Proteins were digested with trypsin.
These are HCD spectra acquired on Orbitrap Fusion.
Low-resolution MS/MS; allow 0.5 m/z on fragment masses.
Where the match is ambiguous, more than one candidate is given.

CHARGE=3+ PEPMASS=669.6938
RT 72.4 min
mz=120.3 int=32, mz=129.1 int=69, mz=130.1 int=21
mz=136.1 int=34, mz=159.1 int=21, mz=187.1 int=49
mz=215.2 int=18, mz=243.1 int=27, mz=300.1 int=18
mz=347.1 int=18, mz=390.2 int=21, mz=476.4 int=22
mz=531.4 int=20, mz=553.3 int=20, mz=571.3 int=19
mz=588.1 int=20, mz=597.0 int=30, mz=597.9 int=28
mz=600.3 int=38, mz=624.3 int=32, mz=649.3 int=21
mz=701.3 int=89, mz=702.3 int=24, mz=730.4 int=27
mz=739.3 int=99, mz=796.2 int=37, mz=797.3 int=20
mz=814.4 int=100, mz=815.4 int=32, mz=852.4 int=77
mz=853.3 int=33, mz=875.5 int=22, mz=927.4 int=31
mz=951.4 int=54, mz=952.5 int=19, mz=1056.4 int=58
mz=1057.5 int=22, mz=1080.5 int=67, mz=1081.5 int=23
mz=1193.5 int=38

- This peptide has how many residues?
  It contains 18 residues.

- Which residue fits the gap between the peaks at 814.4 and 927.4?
  The two peaks differ by 113.0; this matches leucine or isoleucine (L/I), residue mass 113.1.

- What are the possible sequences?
  KETGDGIILEVLDAYKDK
Confidence in the match: 0.99

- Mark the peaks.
  b8 (814.4); y6 (739.3); b7 (701.3); y7 (852.4); y1-H2O (129.1); y9 (1080.5); b10 (1056.4); y8 (951.4); y10 (1193.5); y14^2+ (796.2); Imm-Y (136.1); y7 M+1 (853.3); b8 M+1 (815.4); y5 (624.3); b9 (927.4); y10^2+ (597.0); b7 M+1 (702.3); y9 M+1 (1081.5); y16^2+ (875.5); y8^2+ (476.4); b10 M+1 (1057.5); y3 (390.2); b6 (588.1); y4 (553.3); b6-NH3 (571.3); y8 M+1 (952.5)

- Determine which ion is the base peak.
  The peak at m/z 814.4 is the ion b8, which here means the first 8 residues (KETGDGII), charge 1+.

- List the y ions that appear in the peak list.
  y3, y4, y5, y6, y7, y8, y9, y10, y14 and y16.

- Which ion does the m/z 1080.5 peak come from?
  Peak m/z 1080.5 -> y9: the last 9 residues (EVLDAYKDK), charge 1+.

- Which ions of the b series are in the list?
  b6, b7, b8, b9 and b10.